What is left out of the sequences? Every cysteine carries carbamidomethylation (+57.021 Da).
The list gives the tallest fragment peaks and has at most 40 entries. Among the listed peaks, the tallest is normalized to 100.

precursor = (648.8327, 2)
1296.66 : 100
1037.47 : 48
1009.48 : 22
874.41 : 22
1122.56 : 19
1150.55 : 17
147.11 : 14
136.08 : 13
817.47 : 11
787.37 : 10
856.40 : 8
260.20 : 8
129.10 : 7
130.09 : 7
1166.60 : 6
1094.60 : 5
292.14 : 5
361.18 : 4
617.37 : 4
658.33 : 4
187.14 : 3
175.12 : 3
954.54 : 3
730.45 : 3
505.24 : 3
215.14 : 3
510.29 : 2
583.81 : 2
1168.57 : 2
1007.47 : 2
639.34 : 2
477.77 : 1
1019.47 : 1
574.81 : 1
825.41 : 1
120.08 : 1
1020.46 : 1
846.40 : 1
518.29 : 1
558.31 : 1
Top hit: SDRLWESYIK
Match probability: 99%
Next best: nothing close
Modifications: none
Theoretical neutral mass: 1295.6510 Da
Explained intensity: 83%
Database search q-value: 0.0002
Observed mass: 1295.651 Da
Identified fragments:
1296.66 : 100 parent
1037.47 : 48 b8
1009.48 : 22 a8
874.41 : 22 b7
1122.56 : 19 a9
1150.55 : 17 b9
147.11 : 14 y1
136.08 : 13 imm Y
817.47 : 11 none
787.37 : 10 b6
856.40 : 8 b7-H2O
260.20 : 8 y2
129.10 : 7 y1-H2O
130.09 : 7 y1-NH3
1166.60 : 6 none
1094.60 : 5 y8
292.14 : 5 none
361.18 : 4 none
617.37 : 4 none
658.33 : 4 b5
187.14 : 3 none
175.12 : 3 none
954.54 : 3 none
730.45 : 3 none
505.24 : 3 none
215.14 : 3 none
510.29 : 2 y4
583.81 : 2 none
1168.57 : 2 none
1007.47 : 2 none
639.34 : 2 y5
477.77 : 1 none
1019.47 : 1 none
574.81 : 1 none
825.41 : 1 y6
120.08 : 1 none
1020.46 : 1 none
846.40 : 1 none
518.29 : 1 none
558.31 : 1 none

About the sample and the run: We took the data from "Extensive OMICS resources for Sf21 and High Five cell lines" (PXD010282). The study's record names Spodoptera frugiperda and Trichoplusia ni. Proteins were proteolysed with trypsin. The software merged each recognised isotope cluster into one peak at charge 1.